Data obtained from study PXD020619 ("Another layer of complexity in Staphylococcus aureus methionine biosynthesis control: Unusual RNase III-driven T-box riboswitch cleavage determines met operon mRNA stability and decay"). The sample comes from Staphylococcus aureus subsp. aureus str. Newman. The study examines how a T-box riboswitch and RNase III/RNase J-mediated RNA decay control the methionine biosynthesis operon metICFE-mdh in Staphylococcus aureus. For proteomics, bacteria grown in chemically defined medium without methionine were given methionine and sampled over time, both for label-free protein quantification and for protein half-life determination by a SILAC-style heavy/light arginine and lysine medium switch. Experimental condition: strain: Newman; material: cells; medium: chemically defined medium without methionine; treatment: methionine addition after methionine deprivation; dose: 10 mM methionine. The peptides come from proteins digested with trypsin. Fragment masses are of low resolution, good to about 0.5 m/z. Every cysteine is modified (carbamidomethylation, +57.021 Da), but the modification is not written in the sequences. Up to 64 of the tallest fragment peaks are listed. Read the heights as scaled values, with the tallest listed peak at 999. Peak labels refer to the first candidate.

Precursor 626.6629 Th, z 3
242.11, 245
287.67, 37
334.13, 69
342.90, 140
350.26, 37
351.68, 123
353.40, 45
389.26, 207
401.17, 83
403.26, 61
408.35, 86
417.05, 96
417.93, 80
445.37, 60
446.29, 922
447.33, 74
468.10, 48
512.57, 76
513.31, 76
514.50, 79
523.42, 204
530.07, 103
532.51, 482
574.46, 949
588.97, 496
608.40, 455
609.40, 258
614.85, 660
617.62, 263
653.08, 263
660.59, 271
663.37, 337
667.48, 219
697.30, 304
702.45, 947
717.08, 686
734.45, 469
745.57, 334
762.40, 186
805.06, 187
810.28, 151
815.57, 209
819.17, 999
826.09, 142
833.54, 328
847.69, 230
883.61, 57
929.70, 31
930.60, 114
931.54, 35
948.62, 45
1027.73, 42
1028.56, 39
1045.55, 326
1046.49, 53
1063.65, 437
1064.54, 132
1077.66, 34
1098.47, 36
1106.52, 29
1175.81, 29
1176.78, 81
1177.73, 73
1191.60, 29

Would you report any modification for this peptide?
Yes. On the peptide: a heavy SILAC label on R17.

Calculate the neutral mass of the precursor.
In daltons, 1876.967, from (m/z − 1.00728) × 3.

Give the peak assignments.
819.17 is b15^2+, 574.46 is y5, 702.45 is y6, 446.29 is y4, 717.08 is b13^2+, 588.97 is b11^2+, 532.51 is b10^2+, 734.45 is b7, 608.40 is y11^2+, 1063.65 is b10, 663.37 is b6, 745.57 is b14^2+, 833.54 is b8, 1045.55 is y9, 653.08 is b12^2+, 242.11 is y2, 847.69 is b16^2+, 815.57 is y7 or b8-H2O, 389.26 is y3, 523.42 is y9^2+ or b10-H2O^2+, 1064.54 is b10 isotope, 351.68 is y6^2+, 930.60 is y8 or b9-H2O, 408.35 is y7^2+ or b8-H2O^2+, 1176.78 is b11, 447.33 is y4 isotope, 1177.73 is b11 isotope, 1046.49 is y9 isotope, 948.62 is b9, 287.67 is y5^2+

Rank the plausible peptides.
EHGILIAVDDIQQGFGR[Label:13C(6)15N(4)], confident, 99%

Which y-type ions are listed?
y2, y3, y4, y5, y6, y9 and y11.

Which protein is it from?
(S)-3-amino-2-methylpropionate transaminase (NWMN_2501, A0A0H3KF96), residues 251 to 267.

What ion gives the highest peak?
The ion at m/z 819.17 is b15^2+, corresponding to the first 15 residues (EHGILIAVDDIQQGF), charge 2+.

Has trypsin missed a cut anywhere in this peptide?
Zero missed sites.